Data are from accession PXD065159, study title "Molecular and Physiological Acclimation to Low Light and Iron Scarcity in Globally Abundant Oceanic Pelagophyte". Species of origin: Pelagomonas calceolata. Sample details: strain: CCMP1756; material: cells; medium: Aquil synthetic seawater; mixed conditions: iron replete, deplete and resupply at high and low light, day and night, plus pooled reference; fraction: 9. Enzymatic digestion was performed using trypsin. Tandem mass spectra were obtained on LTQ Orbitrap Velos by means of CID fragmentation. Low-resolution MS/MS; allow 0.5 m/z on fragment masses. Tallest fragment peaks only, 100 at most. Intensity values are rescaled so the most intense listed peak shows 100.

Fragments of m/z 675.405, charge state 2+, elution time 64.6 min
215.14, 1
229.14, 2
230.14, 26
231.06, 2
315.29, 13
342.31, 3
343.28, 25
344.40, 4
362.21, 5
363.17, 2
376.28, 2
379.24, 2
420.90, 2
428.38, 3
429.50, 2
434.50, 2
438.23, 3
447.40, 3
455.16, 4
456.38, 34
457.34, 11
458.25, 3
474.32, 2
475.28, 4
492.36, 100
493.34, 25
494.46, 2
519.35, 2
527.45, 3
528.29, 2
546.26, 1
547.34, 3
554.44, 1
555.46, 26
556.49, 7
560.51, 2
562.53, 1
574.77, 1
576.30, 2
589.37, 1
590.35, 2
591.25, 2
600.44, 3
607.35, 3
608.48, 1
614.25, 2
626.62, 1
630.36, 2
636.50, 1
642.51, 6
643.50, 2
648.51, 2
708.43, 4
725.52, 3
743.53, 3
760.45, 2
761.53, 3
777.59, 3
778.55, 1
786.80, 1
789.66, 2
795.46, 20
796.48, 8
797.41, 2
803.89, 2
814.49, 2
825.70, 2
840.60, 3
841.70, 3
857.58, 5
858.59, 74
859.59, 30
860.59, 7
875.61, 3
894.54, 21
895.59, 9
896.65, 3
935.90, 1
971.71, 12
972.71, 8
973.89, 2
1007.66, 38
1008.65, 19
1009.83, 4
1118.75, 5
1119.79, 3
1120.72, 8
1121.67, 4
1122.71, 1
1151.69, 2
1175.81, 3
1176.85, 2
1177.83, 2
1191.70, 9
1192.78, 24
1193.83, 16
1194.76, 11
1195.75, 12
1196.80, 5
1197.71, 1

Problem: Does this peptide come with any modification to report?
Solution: Yes. Present: a TMT 6/10/11-plex tag on the N-terminus.

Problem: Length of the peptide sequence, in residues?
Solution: Length: 10 residues.

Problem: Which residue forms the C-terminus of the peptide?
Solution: Arginine (R)

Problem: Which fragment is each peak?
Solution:
492.36	y4
607.35	y5
708.43	y6
795.46	y7
894.54	y8
1007.66	y9
343.28	b1
456.38	b2
555.46	b3
642.51	b4
743.53	b5
858.59	b6
971.71	b7
1118.75	b8
1175.81	b9
362.21	y3-NH3
475.28	y4-NH3
725.52	b5-H2O
840.60	b6-H2O
315.29	a1
428.38	a2
527.45	a3
363.17	y3-NH3 isotope
457.34	b2 isotope
493.34	y4 isotope
556.49	b3 isotope
608.48	y5 isotope
643.50	b4 isotope
796.48	y7 isotope
859.59	b6 isotope
895.59	y8 isotope
972.71	b7 isotope
1008.65	y9 isotope
1119.79	b8 isotope
1176.85	b9 isotope

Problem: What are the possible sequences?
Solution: [+229.1629]-ILVSTDLFGR
Certainty: 99%